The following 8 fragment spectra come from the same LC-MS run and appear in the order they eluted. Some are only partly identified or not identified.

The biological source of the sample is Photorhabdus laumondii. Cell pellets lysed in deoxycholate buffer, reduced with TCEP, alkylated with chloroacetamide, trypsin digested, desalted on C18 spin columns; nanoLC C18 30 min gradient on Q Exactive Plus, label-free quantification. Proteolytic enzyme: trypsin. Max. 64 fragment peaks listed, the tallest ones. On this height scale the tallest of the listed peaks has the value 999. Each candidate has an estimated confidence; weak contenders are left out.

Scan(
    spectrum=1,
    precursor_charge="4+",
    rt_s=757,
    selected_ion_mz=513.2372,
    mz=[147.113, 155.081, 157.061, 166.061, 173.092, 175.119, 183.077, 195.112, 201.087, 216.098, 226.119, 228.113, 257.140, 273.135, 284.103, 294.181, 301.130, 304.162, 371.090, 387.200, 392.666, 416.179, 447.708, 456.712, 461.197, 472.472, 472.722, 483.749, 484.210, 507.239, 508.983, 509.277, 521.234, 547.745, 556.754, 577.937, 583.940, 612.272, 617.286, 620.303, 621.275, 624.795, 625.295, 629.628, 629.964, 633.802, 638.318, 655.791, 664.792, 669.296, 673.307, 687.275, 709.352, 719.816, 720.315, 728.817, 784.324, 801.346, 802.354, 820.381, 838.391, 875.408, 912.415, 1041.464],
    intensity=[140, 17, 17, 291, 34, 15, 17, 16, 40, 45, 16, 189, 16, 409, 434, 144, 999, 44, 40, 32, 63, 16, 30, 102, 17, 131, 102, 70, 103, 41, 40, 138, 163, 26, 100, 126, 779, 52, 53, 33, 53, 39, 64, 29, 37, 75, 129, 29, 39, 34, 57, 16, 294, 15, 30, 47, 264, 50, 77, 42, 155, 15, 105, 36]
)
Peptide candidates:
#1 YHPDRN[Deamidated]QGDKEAESQFK [85%]
#2 YHPDR[Deamidated]NQGDKEAESQFK [10%]
These differ only in where the modification sits.
PTMs: deamidation on N6; Molecular formula: C87H128N26O32; Error: +0.4 ppm; Bond coverage: 10 of 16; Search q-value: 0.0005
Peaks accounted for, taking the likeliest candidate: 147.11 -> y(1) | 173.09 -> int. EA-CO | 183.08 -> int. EA-H2O | 201.09 -> int. EA | 216.10 -> int. SQ | 273.14 -> a(2) | 294.18 -> y(2) | 301.13 -> b(2) | 392.67 -> b(6)++ | 416.18 -> int. AESQ | 472.47 -> y(16)++++ | 472.72 -> y(16)++++ isotope | 483.75 -> y(8)++ | 484.21 -> int. PDRN[Deamidated] | 508.98 -> prec-NH3++++ | 509.28 -> y(4) | 583.94 -> y(15)+++ | 612.27 -> int. PDRN[Deamidated]Q | 620.30 -> y(5)-H2O | 624.80 -> y(11)-H2O++ | 625.30 -> y(11)-NH3++ | 629.63 -> y(16)+++ | 629.96 -> y(16)+++ isotope | 633.80 -> y(11)++ | 638.32 -> y(5) | 669.30 -> int. PDRN[Deamidated]QG | 709.35 -> y(6) | 784.32 -> b(6) | 820.38 -> y(7)-H2O | 838.39 -> y(7) | 875.41 -> y(15)++

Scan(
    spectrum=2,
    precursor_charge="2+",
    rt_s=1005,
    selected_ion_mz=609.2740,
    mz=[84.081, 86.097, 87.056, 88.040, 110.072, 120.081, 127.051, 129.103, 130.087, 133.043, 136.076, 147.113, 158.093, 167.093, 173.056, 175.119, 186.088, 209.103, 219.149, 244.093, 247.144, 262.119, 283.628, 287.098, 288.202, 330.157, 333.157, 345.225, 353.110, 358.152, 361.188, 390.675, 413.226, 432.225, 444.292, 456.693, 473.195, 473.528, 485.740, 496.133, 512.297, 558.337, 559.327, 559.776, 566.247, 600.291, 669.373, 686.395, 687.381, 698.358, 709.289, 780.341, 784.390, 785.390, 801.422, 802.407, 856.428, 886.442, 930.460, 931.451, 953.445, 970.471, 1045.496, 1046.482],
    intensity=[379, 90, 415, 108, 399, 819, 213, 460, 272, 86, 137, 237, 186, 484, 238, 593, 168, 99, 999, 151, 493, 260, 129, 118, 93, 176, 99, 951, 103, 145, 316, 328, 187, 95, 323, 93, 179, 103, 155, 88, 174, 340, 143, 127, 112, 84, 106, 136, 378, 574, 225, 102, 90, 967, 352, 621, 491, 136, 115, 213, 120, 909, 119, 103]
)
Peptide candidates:
#1 GDNEDQN[Deamidated]VGIR [60%]
#2 GDNEDQ[Deamidated]NVGIR [20%]
#3 GDN[Deamidated]EDQNVGIR [15%]
These differ only in where the modification sits.
Peaks accounted for, taking the likeliest candidate: 86.10 -> imm. L/I | 87.06 -> imm. N | 88.04 -> imm. D | 158.09 -> y(1)-NH3 | 173.06 -> b(2) | 175.12 -> y(1) | 287.10 -> b(3) | 288.20 -> y(2) | 345.23 -> y(3) | 444.29 -> y(4) | 687.38 -> y(6) | 784.39 -> y(7)-H2O | 802.41 -> y(7) | 931.45 -> y(8) | 1045.50 -> y(9) | 1046.48 -> y(9) isotope

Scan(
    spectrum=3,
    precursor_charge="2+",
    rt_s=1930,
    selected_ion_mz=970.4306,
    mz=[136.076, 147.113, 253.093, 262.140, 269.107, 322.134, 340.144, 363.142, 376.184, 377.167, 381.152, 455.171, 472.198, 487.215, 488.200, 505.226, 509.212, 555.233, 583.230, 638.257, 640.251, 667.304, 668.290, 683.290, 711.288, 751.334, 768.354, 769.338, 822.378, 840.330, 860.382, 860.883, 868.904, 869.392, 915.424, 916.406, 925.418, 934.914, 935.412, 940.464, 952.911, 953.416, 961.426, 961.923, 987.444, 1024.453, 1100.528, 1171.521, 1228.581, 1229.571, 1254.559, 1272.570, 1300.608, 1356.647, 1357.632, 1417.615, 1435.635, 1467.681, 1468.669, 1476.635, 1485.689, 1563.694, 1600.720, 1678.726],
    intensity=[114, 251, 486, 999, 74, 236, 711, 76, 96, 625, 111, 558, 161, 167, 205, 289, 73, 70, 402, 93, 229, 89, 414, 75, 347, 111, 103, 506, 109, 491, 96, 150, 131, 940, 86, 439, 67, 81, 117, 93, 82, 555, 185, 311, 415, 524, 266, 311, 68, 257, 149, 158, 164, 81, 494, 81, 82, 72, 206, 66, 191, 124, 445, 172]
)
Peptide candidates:
#1 AMHDQGAELAFTYQN[Deamidated]DK [99%]
PTMs: deamidation on N15; Molecular formula: C83H122N22O30S; Error: +2.5 ppm; Bond coverage: 16 of 16; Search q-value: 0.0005
Peaks accounted for: 136.08 -> imm. Y | 147.11 -> y(1) | 253.09 -> int. HD | 262.14 -> y(2) | 269.11 -> int. MH | 322.13 -> b(3)-H2O | 340.14 -> b(3) | 377.17 -> y(3) | 381.15 -> int. HDQ | 455.17 -> b(4) | 487.22 -> y(4)-H2O | 488.20 -> y(4)-NH3 | 505.23 -> y(4) | 555.23 -> a(5) | 583.23 -> b(5) | 640.25 -> b(6) | 668.29 -> y(5) | 683.29 -> a(7) | 711.29 -> b(7) | 751.33 -> y(6)-H2O | 769.34 -> y(6) | 840.33 -> b(8) | 860.38 -> y(15)-H2O++ | 860.88 -> y(15)-NH3++ | 869.39 -> y(15)++ | 916.41 -> y(7) | 925.42 -> a(9) | 934.91 -> y(16)++ | 935.41 -> b(9)-H2O | 953.42 -> b(9) | 961.43 -> prec-H2O++ | 961.92 -> prec-NH3++ | 987.44 -> y(8) | 1024.45 -> b(10) | 1100.53 -> y(9) | 1171.52 -> b(11) | 1229.57 -> y(10) | 1254.56 -> b(12)-H2O | 1272.57 -> b(12) | 1300.61 -> y(11) | 1357.63 -> y(12) | 1417.62 -> b(13)-H2O | 1435.64 -> b(13) | 1467.68 -> y(13)-H2O | 1468.67 -> y(13)-NH3 | 1485.69 -> y(13) | 1563.69 -> b(14) | 1600.72 -> y(14) | 1678.73 -> b(15)

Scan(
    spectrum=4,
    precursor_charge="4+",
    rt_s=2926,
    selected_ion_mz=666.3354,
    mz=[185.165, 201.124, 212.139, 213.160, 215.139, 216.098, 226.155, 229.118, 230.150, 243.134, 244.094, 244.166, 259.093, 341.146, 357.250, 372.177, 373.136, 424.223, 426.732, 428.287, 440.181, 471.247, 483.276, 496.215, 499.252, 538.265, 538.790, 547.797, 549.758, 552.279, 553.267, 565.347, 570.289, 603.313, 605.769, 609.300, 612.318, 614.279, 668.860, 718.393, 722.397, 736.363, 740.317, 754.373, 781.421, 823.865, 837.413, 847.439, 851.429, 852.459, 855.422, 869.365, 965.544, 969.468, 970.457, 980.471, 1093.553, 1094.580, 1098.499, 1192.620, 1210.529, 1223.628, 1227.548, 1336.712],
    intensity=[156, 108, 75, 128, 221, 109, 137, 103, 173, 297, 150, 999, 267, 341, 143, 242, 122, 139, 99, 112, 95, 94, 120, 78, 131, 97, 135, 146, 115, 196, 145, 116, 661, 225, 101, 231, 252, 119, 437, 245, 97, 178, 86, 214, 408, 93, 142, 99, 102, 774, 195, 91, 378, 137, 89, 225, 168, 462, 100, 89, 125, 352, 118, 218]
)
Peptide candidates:
#1 KTPN[Deamidated]GAPSTNEEVLEELADTHALPK [95%]
PTMs: deamidation on N4; Molecular formula: C114H184N30O43; Error: -0.3 ppm; Bond coverage: 18 of 24; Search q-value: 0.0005
Peaks accounted for: 185.17 -> int. VL-CO | 201.12 -> int. EV-CO | 212.14 -> b(2)-H2O | 213.16 -> int. VL | 215.14 -> int. LE-CO | 216.10 -> int. TN | 226.16 -> y(2)-H2O | 229.12 -> int. EV | 230.15 -> b(2) | 243.13 -> int. LE | 244.09 -> int. NE | 244.17 -> y(2) | 259.09 -> int. EE | 341.15 -> int. PN[Deamidated]GA | 357.25 -> y(3) | 372.18 -> int. LEE | 373.14 -> int. NEE | 424.22 -> b(4)-H2O | 426.73 -> y(8)++ | 428.29 -> y(4) | 471.25 -> int. EEVL | 483.28 -> y(9)++ | 499.25 -> b(5) | 538.79 -> y(10)-H2O++ | 547.80 -> y(10)++ | 549.76 -> b(11)++ | 552.28 -> b(6)-H2O | 553.27 -> b(6)-NH3 | 565.35 -> y(5) | 570.29 -> b(6) | 603.31 -> y(16)+++ | 605.77 -> b(12)-NH3++ | 612.32 -> y(11)++ | 614.28 -> b(12)++ | 668.86 -> y(12)++ | 718.39 -> y(13)++ | 736.36 -> b(8)-H2O | 754.37 -> b(8) | 781.42 -> y(7) | 837.41 -> b(9)-H2O | 847.44 -> y(15)++ | 852.46 -> y(8) | 855.42 -> b(9) | 965.54 -> y(9) | 969.47 -> b(10) | 970.46 -> b(10) isotope | 1094.58 -> y(10) | 1098.50 -> b(11) | 1210.53 -> b(12)-NH3 | 1223.63 -> y(11) | 1227.55 -> b(12) | 1336.71 -> y(12)

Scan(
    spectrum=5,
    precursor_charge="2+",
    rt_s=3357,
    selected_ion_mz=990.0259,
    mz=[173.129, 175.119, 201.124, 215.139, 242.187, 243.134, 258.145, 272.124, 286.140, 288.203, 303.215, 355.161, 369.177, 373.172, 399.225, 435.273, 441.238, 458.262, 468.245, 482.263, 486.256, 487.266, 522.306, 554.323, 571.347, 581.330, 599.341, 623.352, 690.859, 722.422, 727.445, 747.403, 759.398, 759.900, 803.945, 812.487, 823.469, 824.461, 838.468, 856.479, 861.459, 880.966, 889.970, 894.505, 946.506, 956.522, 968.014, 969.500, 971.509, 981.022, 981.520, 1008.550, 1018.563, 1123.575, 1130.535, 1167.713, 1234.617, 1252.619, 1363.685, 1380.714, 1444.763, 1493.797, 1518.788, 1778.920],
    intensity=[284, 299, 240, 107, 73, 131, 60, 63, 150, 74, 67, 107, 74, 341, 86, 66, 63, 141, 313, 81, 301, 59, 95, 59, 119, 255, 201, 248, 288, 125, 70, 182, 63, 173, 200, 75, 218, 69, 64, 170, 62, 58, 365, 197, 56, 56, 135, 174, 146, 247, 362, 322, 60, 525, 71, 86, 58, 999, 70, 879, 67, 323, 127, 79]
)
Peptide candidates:
#1 TVGDLLKEN[Deamidated]NATVTSFIR [98%]
PTMs: deamidation on N9; Molecular formula: C86H143N23O30; Error: +0.1 ppm; Bond coverage: 16 of 17; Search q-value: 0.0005
Peaks accounted for: 173.13 -> a(2) | 175.12 -> y(1) | 201.12 -> b(2) | 242.19 -> int. LK | 258.15 -> b(3) | 272.12 -> int. VGD | 286.14 -> int. GDL | 288.20 -> y(2) | 355.16 -> b(4)-H2O | 373.17 -> b(4) | 399.23 -> int. GDLL | 435.27 -> y(3) | 458.26 -> a(5) | 468.25 -> b(5)-H2O | 486.26 -> b(5) | 487.27 -> b(5) isotope | 522.31 -> y(4) | 571.35 -> a(6) | 581.33 -> b(6)-H2O | 599.34 -> b(6) | 623.35 -> y(5) | 690.86 -> y(12)++ | 722.42 -> y(6) | 747.40 -> y(13)++ | 803.95 -> y(14)++ | 823.47 -> y(7) | 824.46 -> y(7) isotope | 838.47 -> b(8)-H2O | 856.48 -> b(8) | 861.46 -> y(15)++ | 880.97 -> y(16)-H2O++ | 889.97 -> y(16)++ | 894.51 -> y(8) | 971.51 -> b(9) | 981.02 -> prec-H2O++ | 981.52 -> prec-NH3++ | 1008.55 -> y(9) | 1123.58 -> y(10) | 1234.62 -> y(11)-H2O | 1252.62 -> y(11) | 1363.69 -> y(12)-NH3 | 1380.71 -> y(12) | 1493.80 -> y(13) | 1778.92 -> y(16)

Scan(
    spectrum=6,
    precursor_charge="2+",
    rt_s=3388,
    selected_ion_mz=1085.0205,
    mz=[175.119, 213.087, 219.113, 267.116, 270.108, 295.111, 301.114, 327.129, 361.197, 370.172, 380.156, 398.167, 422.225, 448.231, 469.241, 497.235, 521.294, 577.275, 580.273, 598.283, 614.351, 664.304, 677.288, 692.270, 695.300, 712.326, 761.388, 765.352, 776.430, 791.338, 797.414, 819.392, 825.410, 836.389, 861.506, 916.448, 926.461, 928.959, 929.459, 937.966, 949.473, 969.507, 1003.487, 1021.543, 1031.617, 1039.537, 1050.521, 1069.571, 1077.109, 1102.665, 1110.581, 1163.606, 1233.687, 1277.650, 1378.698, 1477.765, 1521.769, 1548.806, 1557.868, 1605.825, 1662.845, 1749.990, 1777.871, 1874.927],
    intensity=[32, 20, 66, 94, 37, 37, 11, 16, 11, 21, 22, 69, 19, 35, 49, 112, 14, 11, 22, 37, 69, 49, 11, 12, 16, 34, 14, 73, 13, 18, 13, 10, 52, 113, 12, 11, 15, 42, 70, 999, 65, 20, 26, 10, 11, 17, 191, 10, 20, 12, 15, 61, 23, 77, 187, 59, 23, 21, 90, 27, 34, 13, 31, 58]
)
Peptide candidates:
#1 YMPN[Deamidated]GGAVTNITLATSESWR [98%]
PTMs: deamidation on N4; Molecular formula: C94H145N25O32S; Error: +2.6 ppm; Bond coverage: 19 of 19; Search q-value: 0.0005
Peaks accounted for: 175.12 -> y(1) | 213.09 -> int. PN[Deamidated] | 267.12 -> a(2) | 270.11 -> int. PN[Deamidated]G | 295.11 -> b(2) | 301.11 -> int. N[Deamidated]GGA | 327.13 -> int. PN[Deamidated]GG | 361.20 -> y(2) | 398.17 -> int. PN[Deamidated]GGA | 448.23 -> y(3) | 497.24 -> int. PN[Deamidated]GGAV | 577.28 -> y(4) | 664.30 -> y(5) | 692.27 -> b(7) | 765.35 -> y(6) | 791.34 -> b(8) | 836.39 -> y(7) | 928.96 -> y(18)-H2O++ | 929.46 -> y(18)-NH3++ | 937.97 -> y(18)++ | 949.47 -> y(8) | 1003.49 -> y(19)++ | 1050.52 -> y(9) | 1163.61 -> y(10) | 1277.65 -> y(11) | 1378.70 -> y(12) | 1477.77 -> y(13) | 1548.81 -> y(14) | 1605.83 -> y(15) | 1662.85 -> y(16) | 1777.87 -> y(17) | 1874.93 -> y(18)

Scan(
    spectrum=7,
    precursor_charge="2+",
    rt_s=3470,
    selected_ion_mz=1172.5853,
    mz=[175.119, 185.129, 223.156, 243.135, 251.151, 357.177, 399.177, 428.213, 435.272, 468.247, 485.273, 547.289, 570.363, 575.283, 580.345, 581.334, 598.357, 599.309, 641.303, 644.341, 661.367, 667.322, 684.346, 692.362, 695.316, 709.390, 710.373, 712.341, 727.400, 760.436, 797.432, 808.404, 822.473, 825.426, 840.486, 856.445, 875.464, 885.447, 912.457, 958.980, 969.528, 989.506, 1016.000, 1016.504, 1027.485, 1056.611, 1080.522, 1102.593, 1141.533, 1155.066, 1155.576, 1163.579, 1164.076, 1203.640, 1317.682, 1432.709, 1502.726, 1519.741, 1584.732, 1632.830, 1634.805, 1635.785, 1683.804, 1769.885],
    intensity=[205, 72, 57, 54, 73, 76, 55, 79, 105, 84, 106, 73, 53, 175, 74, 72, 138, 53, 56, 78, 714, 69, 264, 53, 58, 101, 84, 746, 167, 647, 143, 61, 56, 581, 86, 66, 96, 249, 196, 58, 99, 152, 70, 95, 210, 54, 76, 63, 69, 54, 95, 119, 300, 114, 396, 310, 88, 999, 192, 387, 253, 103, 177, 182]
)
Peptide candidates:
#1 AIENFHISN[Deamidated]NTINDVPEFIR [99%]
PTMs: deamidation on N9; Molecular formula: C104H158N28O34; Error: +2.8 ppm; Bond coverage: 16 of 19; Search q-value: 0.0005
Peaks accounted for: 175.12 -> y(1) | 185.13 -> b(2) | 223.16 -> int. HI-CO | 243.14 -> int. IE | 251.15 -> int. HI | 357.18 -> int. IEN | 399.18 -> int. NFH | 428.21 -> b(4) | 435.27 -> y(3) | 547.29 -> y(4)-NH3 | 575.28 -> b(5) | 644.34 -> y(5)-NH3 | 661.37 -> y(5) | 684.35 -> a(6) | 695.32 -> b(6)-NH3 | 712.34 -> b(6) | 760.44 -> y(6) | 797.43 -> a(7) | 808.40 -> b(7)-NH3 | 825.43 -> b(7) | 875.46 -> y(7) | 885.45 -> y(15)++ | 912.46 -> b(8) | 958.98 -> y(16)++ | 989.51 -> y(8) | 1016.00 -> y(17)++ | 1016.50 -> y(17)++ isotope | 1027.49 -> b(9) | 1080.52 -> y(18)++ | 1102.59 -> y(9) | 1141.53 -> b(10) | 1163.58 -> prec-H2O++ | 1164.08 -> prec-NH3++ | 1203.64 -> y(10) | 1317.68 -> y(11) | 1432.71 -> y(12) | 1502.73 -> y(13)-NH3 | 1519.74 -> y(13) | 1584.73 -> b(14) | 1632.83 -> y(14) | 1683.80 -> b(15) | 1769.89 -> y(15)

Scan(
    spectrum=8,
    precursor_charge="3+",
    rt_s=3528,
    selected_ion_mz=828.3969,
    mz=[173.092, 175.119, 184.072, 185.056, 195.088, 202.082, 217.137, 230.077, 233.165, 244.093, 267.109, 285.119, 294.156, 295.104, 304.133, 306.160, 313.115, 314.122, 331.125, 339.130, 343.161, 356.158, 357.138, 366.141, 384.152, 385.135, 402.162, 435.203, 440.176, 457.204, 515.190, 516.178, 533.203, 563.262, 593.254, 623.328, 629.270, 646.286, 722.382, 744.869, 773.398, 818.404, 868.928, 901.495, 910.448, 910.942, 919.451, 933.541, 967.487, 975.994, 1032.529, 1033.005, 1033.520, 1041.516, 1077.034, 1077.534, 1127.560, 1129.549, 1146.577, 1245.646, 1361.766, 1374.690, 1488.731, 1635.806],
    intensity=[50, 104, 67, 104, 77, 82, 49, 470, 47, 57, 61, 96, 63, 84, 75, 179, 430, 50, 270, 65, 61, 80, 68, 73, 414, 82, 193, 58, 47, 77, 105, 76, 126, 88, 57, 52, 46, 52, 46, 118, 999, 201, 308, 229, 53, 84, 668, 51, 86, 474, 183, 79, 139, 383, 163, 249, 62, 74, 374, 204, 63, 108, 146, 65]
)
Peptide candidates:
#1 NN[Deamidated]TAMLTTFNEVNMKPIQEMR [60%]
#2 N[Deamidated]NTAMLTTFNEVNMKPIQEMR [40%]
These differ only in where the modification sits.
Peaks accounted for, taking the likeliest candidate: 173.09 -> int. TA | 175.12 -> y(1) | 202.08 -> a(2) | 230.08 -> b(2) | 244.09 -> int. NE | 304.13 -> int. TAM | 306.16 -> y(2) | 313.12 -> b(3)-H2O | 314.12 -> b(3)-H2O isotope | 331.13 -> b(3) | 343.16 -> int. NEV | 384.15 -> b(4)-H2O | 385.14 -> b(4)-NH3 | 402.16 -> b(4) | 435.20 -> y(3) | 457.20 -> int. NEVN | 515.19 -> b(5)-H2O | 516.18 -> b(5)-NH3 | 533.20 -> b(5) | 563.26 -> y(4) | 623.33 -> y(10)++ | 646.29 -> b(6) | 744.87 -> y(12)++ | 773.40 -> y(6) | 818.40 -> y(13)++ | 868.93 -> y(14)++ | 901.50 -> y(7) | 910.45 -> y(15)-H2O++ | 910.94 -> y(15)-NH3++ | 919.45 -> y(15)++ | 967.49 -> y(16)-NH3++ | 975.99 -> y(16)++ | 1032.53 -> y(8) | 1033.01 -> y(17)-NH3++ | 1033.52 -> y(17)-NH3++ isotope | 1041.52 -> y(17)++ | 1077.03 -> y(18)++ | 1077.53 -> y(18)++ isotope | 1127.56 -> y(19)++ | 1129.55 -> y(9)-NH3 | 1146.58 -> y(9) | 1245.65 -> y(10) | 1374.69 -> y(11) | 1488.73 -> y(12) | 1635.81 -> y(13)